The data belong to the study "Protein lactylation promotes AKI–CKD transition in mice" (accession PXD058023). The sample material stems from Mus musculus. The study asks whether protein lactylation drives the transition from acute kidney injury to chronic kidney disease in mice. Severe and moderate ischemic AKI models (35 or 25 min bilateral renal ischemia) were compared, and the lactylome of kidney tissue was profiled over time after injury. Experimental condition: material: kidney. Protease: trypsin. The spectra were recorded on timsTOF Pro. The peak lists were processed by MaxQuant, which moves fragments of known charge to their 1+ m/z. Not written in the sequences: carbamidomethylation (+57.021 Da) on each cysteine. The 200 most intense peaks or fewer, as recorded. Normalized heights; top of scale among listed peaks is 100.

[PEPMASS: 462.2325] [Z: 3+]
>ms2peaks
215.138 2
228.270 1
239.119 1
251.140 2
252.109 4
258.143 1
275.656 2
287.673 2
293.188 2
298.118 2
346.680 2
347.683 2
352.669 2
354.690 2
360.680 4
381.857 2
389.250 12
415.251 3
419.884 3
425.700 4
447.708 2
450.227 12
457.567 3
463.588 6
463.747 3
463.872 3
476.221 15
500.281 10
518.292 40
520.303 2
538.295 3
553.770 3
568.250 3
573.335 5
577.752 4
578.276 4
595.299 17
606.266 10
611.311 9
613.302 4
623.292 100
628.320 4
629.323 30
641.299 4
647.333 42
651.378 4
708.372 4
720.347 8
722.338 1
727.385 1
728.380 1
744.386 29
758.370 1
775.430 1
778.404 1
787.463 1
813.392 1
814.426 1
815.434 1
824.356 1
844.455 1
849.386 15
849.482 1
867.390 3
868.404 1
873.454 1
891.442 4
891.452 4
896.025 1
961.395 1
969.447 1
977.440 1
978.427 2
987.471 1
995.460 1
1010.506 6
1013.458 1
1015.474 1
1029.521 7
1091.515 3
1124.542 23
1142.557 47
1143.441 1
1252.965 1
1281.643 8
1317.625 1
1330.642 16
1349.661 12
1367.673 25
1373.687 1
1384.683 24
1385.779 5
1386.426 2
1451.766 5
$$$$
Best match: ELNHFPEEK[hydroxyisobutyryl]R 90%
Modifications: hydroxyisobutyrylation on K9
Explained intensity: 64%
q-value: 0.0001
Species: Mus musculus
Precursor neutral mass: 1383.676 Da
Labelled peaks:
  623.292 b5-H2O
  1142.557 y8
  647.333 y4
  518.292 y3
  629.323 y4-H2O
  744.386 y5
  1384.683 precursor
  1124.542 y8-H2O
  476.221 b4-H2O
  849.386 b7-H2O
  389.250 y2
  500.281 y3-H2O
  720.347 b6-H2O
  1010.506 y7-H2O
  628.320 y9++
  613.302 a5
  252.109 NH internal
  360.680 b6-H2O++
  891.452 y6
  641.299 b5
  867.390 b7
  215.138 a2
  251.140 y3-NH3++
  978.427 b8-H2O
  873.454 y6-H2O